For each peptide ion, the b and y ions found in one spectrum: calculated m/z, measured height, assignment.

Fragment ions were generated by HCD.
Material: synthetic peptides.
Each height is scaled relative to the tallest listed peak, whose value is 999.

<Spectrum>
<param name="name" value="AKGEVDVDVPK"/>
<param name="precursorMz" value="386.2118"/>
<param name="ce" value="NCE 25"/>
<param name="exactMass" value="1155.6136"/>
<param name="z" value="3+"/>
<Mz>814.394 699.367 672.356 600.299 557.329 543.295 485.272 458.261 386.216 343.234 300.653 279.168 244.166 243.140 200.139 172.121 147.113</Mz>
<height>70 34 196 790 257 8 150 740 290 215 84 80 999 8 120 6 98</height>
<label>"b8" "b7" "y6" "b6" "y5" "y10(2+)" "b5" "y4" "y7(2+)" "y3" "b6(2+)" "y5(2+)" "y2" "b5(2+)" "b2" "y3(2+)" "y1"</label>
</Spectrum>

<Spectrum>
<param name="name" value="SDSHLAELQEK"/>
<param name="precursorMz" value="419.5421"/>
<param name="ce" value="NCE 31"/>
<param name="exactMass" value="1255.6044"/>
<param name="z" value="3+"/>
<Mz>853.405 830.462 740.321 717.378 646.341 611.278 585.293 540.241 527.780 517.298 484.264 427.206 427.157 404.214 276.155 259.153 203.066 147.113</Mz>
<height>327 603 135 791 504 243 512 209 484 572 652 156 300 270 374 89 279 999</height>
<label>"b8" "y7" "b7" "y6" "y5" "b6" "y10(2+)" "b5" "y9(2+)" "y4" "y8(2+)" "b8(2+)" "b4" "y3" "y2" "y4(2+)" "b2" "y1"</label>
</Spectrum>

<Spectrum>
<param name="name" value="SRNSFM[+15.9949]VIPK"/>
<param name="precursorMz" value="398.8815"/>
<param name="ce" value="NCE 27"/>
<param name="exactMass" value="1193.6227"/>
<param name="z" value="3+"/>
<Mz>951.497 951.472 838.388 750.422 739.319 603.353 592.284 554.303 456.318 445.215 419.697 375.715 370.163 358.183 357.250 302.180 296.646 244.166 228.663 223.111 147.113</Mz>
<height>5 5 92 13 136 363 520 6 270 531 22 25 142 91 201 46 60 999 8 37 94</height>
<label>"y8" "b8" "b7" "y6" "b6" "y5" "b5" "y9(2+)" "y4" "b4" "b7(2+)" "y6(2+)" "b6(2+)" "b3" "y3" "y5(2+)" "b5(2+)" "y2" "y4(2+)" "b4(2+)" "y1"</label>
</Spectrum>

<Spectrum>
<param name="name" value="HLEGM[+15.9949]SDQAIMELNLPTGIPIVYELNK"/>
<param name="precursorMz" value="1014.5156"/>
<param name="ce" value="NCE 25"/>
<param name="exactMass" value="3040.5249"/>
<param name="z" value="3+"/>
<Mz>1698.783 1585.698 1570.884 1471.656 1456.841 1358.572 1343.757 1246.704 1229.529 1145.656 1098.488 1088.635 985.404 975.551 914.367 849.895 793.353 786.309 765.414 736.331 728.924 679.789 672.382 671.282 666.346 615.268 549.748 503.282 493.206 488.279 374.240 261.156 251.150 147.113</Mz>
<height>117 47 47 80 43 121 999 66 71 90 364 37 187 666 48 795 144 34 63 165 57 368 350 49 123 146 255 61 101 34 32 46 52 46</height>
<label>"b15" "b14" "y14" "b13" "y13" "b12" "y12" "y11" "b11" "y10" "b10" "y9" "b9" "y8" "b8" "b15(2+)" "b14(2+)" "b7" "y6" "b13(2+)" "y13(2+)" "b12(2+)" "y12(2+)" "b6" "y5" "b11(2+)" "b10(2+)" "y4" "b9(2+)" "y8(2+)" "y3" "y2" "b2" "y1"</label>
</Spectrum>

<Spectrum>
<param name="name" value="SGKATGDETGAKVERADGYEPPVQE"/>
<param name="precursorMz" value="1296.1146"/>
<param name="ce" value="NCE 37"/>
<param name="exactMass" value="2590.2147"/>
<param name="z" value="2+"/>
<Mz>1845.898 1744.850 1673.809 1616.792 1488.697 1389.628 1331.644 1260.585 1109.025 1103.533 1060.498 1011.972 975.438 947.451 837.408 746.332 617.289 569.293 552.270 502.262 472.240 445.241 375.187 344.193 276.119 273.156 145.061</Mz>
<height>16 25 56 26 38 32 18 49 20 17 58 67 20 18 17 32 53 999 45 26 155 57 16 184 92 65 14</height>
<label>"y17" "y16" "b17" "y14" "y13" "y12" "b14" "y11" "b22(2+)" "b12" "b21(2+)" "b20(2+)" "b11" "b19(2+)" "b17(2+)" "b8" "b7" "y5" "b12(2+)" "b6" "y4" "b5" "y3" "b4" "y2" "b3" "b2"</label>
</Spectrum>